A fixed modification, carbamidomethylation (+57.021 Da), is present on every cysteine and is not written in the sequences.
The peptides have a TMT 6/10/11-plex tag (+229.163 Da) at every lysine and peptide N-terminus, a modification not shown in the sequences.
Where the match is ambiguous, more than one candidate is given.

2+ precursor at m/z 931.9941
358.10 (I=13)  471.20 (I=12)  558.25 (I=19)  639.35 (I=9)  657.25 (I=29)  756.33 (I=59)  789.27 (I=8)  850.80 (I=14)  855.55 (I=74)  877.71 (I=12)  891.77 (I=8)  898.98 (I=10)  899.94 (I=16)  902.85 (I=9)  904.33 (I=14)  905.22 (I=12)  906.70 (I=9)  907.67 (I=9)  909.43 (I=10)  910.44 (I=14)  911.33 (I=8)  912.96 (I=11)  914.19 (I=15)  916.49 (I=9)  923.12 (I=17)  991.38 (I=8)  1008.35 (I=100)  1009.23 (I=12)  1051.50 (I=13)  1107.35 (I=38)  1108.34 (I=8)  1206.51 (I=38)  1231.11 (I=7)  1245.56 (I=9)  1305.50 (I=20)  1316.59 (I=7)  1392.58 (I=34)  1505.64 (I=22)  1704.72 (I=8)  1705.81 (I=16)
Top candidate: QLSVVVPSYNEENR - very strong, 99%
Chemical formula: C78[13C]4H132N21[15N]O27
Theoretical neutral mass: 1861.9737 Da
Mass error: -0.0 ppm
Bonds covered: 7 of 13
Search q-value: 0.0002
Measured neutral mass: 1861.974 Da
Order not shown by the fragments: P7-N10, E11-R14
Marked peaks: b_1 (358.10), b_2 (471.20), b_3 (558.25), b_4-H2O (639.35), b_4 (657.25), b_5 (756.33), b_6 (855.55), prec-H2O 2+ (923.12), y_8-NH3 (991.38), y_8 (1008.35), y_8 13C (1009.23), y_9 (1107.35), y_9 13C (1108.34), y_10 (1206.51), y_11 (1305.50), b_10 (1316.59), y_12 (1392.58), y_13 (1505.64)

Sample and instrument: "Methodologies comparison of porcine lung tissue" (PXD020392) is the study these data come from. The sample originates from Sus scrofa domesticus. Proteolysis was carried out with trypsin. Instrument: Orbitrap Fusion Lumos, CID. Expect fragment mass errors of up to 0.5 m/z.